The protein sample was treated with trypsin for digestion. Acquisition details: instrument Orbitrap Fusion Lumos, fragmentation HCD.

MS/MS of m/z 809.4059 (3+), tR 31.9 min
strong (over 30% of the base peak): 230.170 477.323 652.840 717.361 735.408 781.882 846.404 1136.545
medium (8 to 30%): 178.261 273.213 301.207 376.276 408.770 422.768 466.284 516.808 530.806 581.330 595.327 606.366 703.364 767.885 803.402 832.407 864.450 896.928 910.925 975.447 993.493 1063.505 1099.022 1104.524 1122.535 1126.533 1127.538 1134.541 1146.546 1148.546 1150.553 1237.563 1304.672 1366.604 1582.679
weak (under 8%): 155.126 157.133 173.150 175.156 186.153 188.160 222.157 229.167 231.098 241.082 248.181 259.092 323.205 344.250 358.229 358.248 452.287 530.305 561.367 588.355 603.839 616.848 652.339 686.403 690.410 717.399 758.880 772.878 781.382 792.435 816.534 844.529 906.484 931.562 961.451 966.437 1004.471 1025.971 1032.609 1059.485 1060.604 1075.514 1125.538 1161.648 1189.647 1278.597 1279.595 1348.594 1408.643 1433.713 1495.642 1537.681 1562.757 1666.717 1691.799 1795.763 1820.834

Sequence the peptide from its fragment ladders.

The precursor, m/z 809.4059 with charge state 3+, has neutral mass 2425.196 Da.

y-ion series, C-terminus onward, starting at 19.018 (water plus a proton):
y1 376.276: +357.258 = K(+229.16)
y2 477.323: +101.047 = T
y3 606.366: +129.043 = E
y4 735.408: +129.042 = E
y5 864.450: +129.042 = E
y6 993.493: +129.043 = E
y7 1122.535: +129.042 = E
y8 1237.563: +115.028 = D
y9 1366.604: +129.041 = E
y10 1495.642: +129.038 = E
y11 1582.679: +87.037 = S
Step from the final y ion to the whole peptide (MH+): 843.52 = a gap (residues unknown)

b-ion series, N-terminus onward, starting at 1.007 (a proton):
b1 301.207: +300.200 = A with the terminal +229.16
b2 358.229: +57.022 = G
b4 844.529: +486.300 = a gap, perhaps E + K(+229.16)
b5 931.562: +87.033 = S
b6 1060.604: +129.042 = E
b7 1189.647: +129.043 = E
b8 1304.672: +115.025 = D
b9 1433.713: +129.041 = E
b10 1562.757: +129.044 = E
b11 1691.799: +129.042 = E
b12 1820.834: +129.035 = E
Going from the last b ion to the whole peptide (MH+ minus water): 587.36 = a gap (residues unknown)

From these steps alone: [TMT6plex]-AG<gap 486.300>SEEDEEEEETK[TMT6plex].

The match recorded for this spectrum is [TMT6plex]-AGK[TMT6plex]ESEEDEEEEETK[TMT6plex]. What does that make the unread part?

486.300 = K[TMT6plex]E (calculated 486.300)
Peptide mass: 2425.195 Da (calculated).

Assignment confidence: 0.99
Peaks accounted for:
230.170 intact tag
231.098 ET internal
241.082 EE-H2O internal
259.092 EE internal
273.213 a1
301.207 b1
358.229 b2
358.248 b3++
376.276 y1
422.768 b4++
466.284 b5++
477.323 y2
530.806 b6++
588.355 y3-H2O
595.327 b7++
606.366 y3
652.840 b8++
717.361 b9++
717.399 y4-H2O
735.408 y4
772.878 b10-H2O++
781.882 b10++
803.402 precursor-H2O+++
816.534 a4
844.529 b4
846.404 b11++
864.450 y5
910.925 b12++
931.562 b5
966.437 b13-H2O++
975.447 b13++
993.493 y6
1025.971 b14++
1032.609 a6
1060.604 b6
1063.505 y14++
1104.524 y7-H2O
1122.535 y7
1161.648 a7
1189.647 b7
1237.563 y8
1304.672 b8
1348.594 y9-H2O
1366.604 y9
1433.713 b9
1495.642 y10
1562.757 b10
1582.679 y11
1691.799 b11
1820.834 b12